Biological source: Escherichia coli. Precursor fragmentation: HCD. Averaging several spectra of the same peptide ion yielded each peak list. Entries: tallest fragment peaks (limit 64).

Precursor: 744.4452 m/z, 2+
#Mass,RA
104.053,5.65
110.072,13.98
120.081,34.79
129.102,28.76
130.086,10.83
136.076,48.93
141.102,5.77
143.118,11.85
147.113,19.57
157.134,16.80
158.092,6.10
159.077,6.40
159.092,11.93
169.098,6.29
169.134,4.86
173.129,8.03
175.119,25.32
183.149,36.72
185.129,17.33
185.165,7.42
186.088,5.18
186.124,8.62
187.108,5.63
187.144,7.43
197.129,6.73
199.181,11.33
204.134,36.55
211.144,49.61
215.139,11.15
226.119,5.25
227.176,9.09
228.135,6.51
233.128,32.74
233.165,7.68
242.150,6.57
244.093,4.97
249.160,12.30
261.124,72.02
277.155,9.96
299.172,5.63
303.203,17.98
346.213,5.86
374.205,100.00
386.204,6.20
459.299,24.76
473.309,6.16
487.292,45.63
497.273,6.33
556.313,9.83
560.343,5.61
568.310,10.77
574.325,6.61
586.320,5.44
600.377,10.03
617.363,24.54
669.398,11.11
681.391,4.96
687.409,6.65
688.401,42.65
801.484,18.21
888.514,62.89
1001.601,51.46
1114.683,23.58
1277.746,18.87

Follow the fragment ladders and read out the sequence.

Given a precursor m/z of 744.4452 and a charge of 2+, the neutral mass equals 1486.876 Da.

y ions read from the C-terminal end; the starting point is water plus a proton (19.018):
y1 147.113: +128.095 = K
y2 204.134: +57.021 = G
y3 303.203: +99.069 = V
y5 473.309: +170.106 = a mass that would fit A + V, or G + L/I
y6 560.343: +87.034 = S
y7 617.363: +57.020 = G
y8 688.401: +71.038 = A
y9 801.484: +113.083 = L/I
y10 888.514: +87.030 = S
y11 1001.601: +113.087 = L/I
y13 1277.746: +276.145 = a mass that would fit L/I + Y
The whole peptide (MH+) lies 210.14 above the last y ion, matching a mass that would fit L/I + P

From the N-terminus, the b series, with one proton (1.007) as its origin:
b2 211.144: +210.137 = a mass that would fit L/I + P
b3 374.205: +163.061 = Y
b4 487.292: +113.087 = L/I
b5 600.377: +113.085 = L/I
b6 687.409: +87.032 = S

What the steps support is [210.137]YLLSLAGS[170.106]VGK; they leave the rest open. I and L are not distinguished.

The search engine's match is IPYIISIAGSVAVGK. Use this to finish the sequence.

The gap of 210.137 is IP, calculated 210.137.
The gap of 170.106 is VA, calculated 170.106.
Whole peptide: calculated 1486.876 Da, measured 1486.876.

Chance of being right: 0.99
Peak identities:
147.113	y1
204.134	y2
303.203	y3
473.309	y5
560.343	y6
617.363	y7
688.401	y8
801.484	y9
888.514	y10
1001.601	y11
1277.746	y13
211.144	b2
374.205	b3
487.292	b4
600.377	b5
687.409	b6
129.102	y1-H2O
130.086	y1-NH3
186.124	y2-H2O
187.108	y2-NH3
669.398	b6-H2O
183.149	a2
346.213	a3
459.299	a4
157.134	IA-CO internal
185.129	IA internal
199.181	II-CO internal
227.176	II internal
228.135	AVG internal
233.128	PY-CO internal
242.150	IAG internal
249.160	YI-CO internal
261.124	PY internal
277.155	YI internal
574.325	PYIIS internal
136.076	immonium Y